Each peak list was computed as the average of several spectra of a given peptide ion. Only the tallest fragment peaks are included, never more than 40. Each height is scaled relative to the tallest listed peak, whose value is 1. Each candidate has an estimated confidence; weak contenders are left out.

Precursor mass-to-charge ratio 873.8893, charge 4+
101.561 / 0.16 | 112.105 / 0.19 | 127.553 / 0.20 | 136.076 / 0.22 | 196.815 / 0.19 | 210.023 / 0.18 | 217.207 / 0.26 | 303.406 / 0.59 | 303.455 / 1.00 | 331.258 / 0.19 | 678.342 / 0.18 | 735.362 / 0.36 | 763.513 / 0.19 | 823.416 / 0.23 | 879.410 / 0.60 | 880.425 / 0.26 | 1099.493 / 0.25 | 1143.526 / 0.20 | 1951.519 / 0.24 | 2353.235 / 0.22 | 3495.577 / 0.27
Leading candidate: GGSISGGGYGSGGGKHSSGGGSRGGSSSGGGYGSGGGGSSSVK
ID confidence: low
Peak labels:
101.561 / 0.16 ? | 112.105 / 0.19 ? | 127.553 / 0.20 ? | 136.076 / 0.22 imm(Y) | 196.815 / 0.19 ? | 210.023 / 0.18 ? | 217.207 / 0.26 ? | 303.406 / 0.59 ? | 303.455 / 1.00 ? | 331.258 / 0.19 ? | 678.342 / 0.18 y8 | 735.362 / 0.36 y9 | 763.513 / 0.19 ? | 823.416 / 0.23 ? | 879.410 / 0.60 y11 | 880.425 / 0.26 y11 M+1 | 1099.493 / 0.25 y13 | 1143.526 / 0.20 ? | 1951.519 / 0.24 ? | 2353.235 / 0.22 ? | 3495.577 / 0.27 ?

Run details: The sample originates from Escherichia coli. Fragmentation used: HCD.